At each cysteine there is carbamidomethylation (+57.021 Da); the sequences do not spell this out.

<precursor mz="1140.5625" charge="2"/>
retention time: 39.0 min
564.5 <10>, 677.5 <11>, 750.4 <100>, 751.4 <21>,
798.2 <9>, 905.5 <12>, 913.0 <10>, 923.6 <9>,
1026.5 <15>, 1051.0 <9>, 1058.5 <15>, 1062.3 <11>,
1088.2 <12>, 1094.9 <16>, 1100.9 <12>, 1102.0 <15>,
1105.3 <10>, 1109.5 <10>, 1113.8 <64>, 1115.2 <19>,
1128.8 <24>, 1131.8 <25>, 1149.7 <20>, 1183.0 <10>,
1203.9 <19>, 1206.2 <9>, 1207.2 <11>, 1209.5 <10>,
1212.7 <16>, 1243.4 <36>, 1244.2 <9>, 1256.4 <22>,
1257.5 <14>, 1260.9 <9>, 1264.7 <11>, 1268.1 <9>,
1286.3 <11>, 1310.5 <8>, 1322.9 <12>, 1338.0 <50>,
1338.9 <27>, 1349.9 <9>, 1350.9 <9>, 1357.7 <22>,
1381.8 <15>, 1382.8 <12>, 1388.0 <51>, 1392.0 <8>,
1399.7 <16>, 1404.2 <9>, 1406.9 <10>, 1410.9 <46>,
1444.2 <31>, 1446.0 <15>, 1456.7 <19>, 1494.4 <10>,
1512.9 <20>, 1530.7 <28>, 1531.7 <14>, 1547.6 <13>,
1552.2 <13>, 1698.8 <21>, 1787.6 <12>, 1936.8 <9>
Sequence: EPELILEVEDSYLPEYVDK (0.90)
Error: +0.3 ppm
Bonds covered: 6 of 18
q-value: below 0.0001
Measured neutral mass: 2279.110 Da
Fragment matches: 677.5 = b6-H2O, 750.4 = y6, 751.4 = y6 iso1, 905.5 = b8-H2O, 923.6 = b8, 1026.5 = y8, 1113.8 = y9, 1131.8 = p-H2O++, 1149.7 = b10-H2O, 1357.7 = y11, 1399.7 = b12-H2O, 1456.7 = y12, 1530.7 = b13, 1531.7 = b13 iso1, 1698.8 = y14

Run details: Sample origin: Eubacterium limosum. Recorded for this sample: strain: ATCC 8486; material: cells; medium: defined medium with 50 mM proline betaine; treatment: growth substrate proline betaine. The protease used was trypsin. Mass spectrometer: Orbitrap Fusion. Fragment m/z values are accurate only to about 0.5.